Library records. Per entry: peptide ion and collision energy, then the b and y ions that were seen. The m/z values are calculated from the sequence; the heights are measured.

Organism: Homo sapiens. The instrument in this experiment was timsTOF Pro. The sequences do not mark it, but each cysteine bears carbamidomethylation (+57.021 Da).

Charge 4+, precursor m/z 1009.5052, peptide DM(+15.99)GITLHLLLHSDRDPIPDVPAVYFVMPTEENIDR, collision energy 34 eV
487.23 100 y8²⁺
552.75 79 y9²⁺
646.32 48 y5
757.35 85 y12²⁺
775.36 27 y6
876.41 18 y7
973.46 48 y8
1104.50 41 y9
1203.57 36 y10
1343.19 70 b24²⁺
1531.78 48 b27²⁺

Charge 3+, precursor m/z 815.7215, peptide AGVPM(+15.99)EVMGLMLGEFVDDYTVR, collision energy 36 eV
375.24 81 y3
434.21 47 y7²⁺
472.22 40 b5
538.30 73 y4
572.27 78 y9²⁺
601.27 36 b6
700.33 79 b7
768.35 91 y6
807.90 78 y14²⁺
831.37 100 b8
867.42 62 y7
888.40 69 b9
1001.48 44 b10
1014.49 94 y8
1132.52 65 b11
1143.53 35 y9
1200.55 54 y10
1431.67 38 b14

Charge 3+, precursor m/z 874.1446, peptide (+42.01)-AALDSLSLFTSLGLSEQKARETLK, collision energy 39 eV
500.24 92 b5
551.81 83 y9²⁺
613.32 45 b6
700.35 67 b7
780.44 71 y14²⁺
813.44 65 b8
830.97 40 y15²⁺
904.50 100 y16²⁺
961.04 87 y17²⁺
973.58 41 y8
1004.56 55 y18²⁺
1104.62 36 y20²⁺
1162.13 71 y21²⁺
1359.76 18 y12

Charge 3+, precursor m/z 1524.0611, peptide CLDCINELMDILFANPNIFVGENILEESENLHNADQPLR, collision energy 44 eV
513.31 97 y4
699.38 64 y6
813.42 77 y7
1264.50 25 b10
1374.68 100 y24²⁺